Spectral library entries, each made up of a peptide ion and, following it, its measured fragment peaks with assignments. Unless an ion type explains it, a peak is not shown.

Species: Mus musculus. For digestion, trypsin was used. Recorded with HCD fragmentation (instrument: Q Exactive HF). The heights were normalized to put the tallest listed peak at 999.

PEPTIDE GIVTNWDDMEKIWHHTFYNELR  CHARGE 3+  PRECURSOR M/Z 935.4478
120.081=308 Imm-F
136.076=345 Imm-Y
143.118=999 a(2)+
159.092=298 Imm-W
171.113=631 b(2)+
173.128=199 int VT-CO
175.119=378 y(1)+
201.124=300 int VT
216.098=175 int TN
221.129=118 int TF-CO
249.124=195 int TF
270.181=248 b(3)+
288.203=467 y(2)+
353.220=122 b(4)-H2O+
371.229=120 b(4)+
417.245=158 y(3)+
694.350=122 y(5)+
841.420=148 y(6)+
942.474=314 y(7)+
943.465=205 y(14)-H2O++
952.466=178 y(14)++
1067.492=200 y(16)++
1079.527=331 y(8)+
1160.531=115 y(17)++
1216.586=218 y(9)+
1217.580=260 y(9)+ isotope
1402.664=262 b(12)+
ID confidence: confident

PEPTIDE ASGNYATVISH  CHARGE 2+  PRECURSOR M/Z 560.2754
131.082=229 a(2)+
136.076=541 Imm-Y
156.077=999 y(1)+
159.077=205 b(2)+
225.099=240 y(2)-H2O+
243.109=835 y(2)+
356.194=394 y(3)+
556.309=293 y(5)+
627.344=258 y(6)+
904.451=233 y(8)+
ID confidence: confident

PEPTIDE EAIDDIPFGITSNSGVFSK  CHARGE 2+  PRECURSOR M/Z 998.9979
120.081=314 Imm-F
129.103=397 y(1)-H2O+
173.092=160 a(2)+
183.077=206 b(2)-H2O+
183.149=155 int IP-CO
201.087=453 b(2)+
201.123=196 int ID-CO
211.144=204 int IP
229.118=284 int ID
244.129=182 int SGV
296.161=304 b(3)-H2O+
302.150=204 int PFG
314.171=341 b(3)+
344.145=810 int IDD
381.213=324 y(3)+
415.182=185 int AIDD
415.236=154 int IPFG
526.213=301 b(5)-H2O+
544.224=660 b(5)+
624.338=158 y(6)+
825.412=192 y(8)+
926.458=343 y(9)+
1096.569=225 y(11)+
1340.685=999 y(13)+
ID confidence: confident